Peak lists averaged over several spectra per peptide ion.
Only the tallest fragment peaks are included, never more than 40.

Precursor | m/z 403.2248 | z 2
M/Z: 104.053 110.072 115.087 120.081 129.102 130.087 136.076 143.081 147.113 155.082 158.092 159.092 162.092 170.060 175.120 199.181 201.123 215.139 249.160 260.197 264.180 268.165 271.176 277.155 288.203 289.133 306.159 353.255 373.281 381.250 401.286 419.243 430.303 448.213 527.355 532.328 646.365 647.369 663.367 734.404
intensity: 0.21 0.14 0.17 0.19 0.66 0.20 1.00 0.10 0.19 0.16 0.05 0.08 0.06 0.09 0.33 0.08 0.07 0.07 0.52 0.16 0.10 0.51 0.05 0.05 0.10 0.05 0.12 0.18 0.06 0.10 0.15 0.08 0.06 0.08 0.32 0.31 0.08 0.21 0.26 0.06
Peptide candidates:
* AAMMLLR - 0.99
Formula: C34H64N10O8S2
Share of listed intensity explained: 24%
Protein match: D-allose import ATP-binding protein AlsA (alsA, P32721)
Peak assignments: 175.120 is y1 | 532.328 is y4 | 663.367 is y5 | 104.053 is Imm-M | 115.087 is a2 | 401.286 is y3 | 288.203 is y2 | 143.081 is b2 | 734.404 is y6 | 158.092 is y1-NH3 | 271.176 is y2-NH3

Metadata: Derived from Escherichia coli. The data were collected using HCD fragmentation.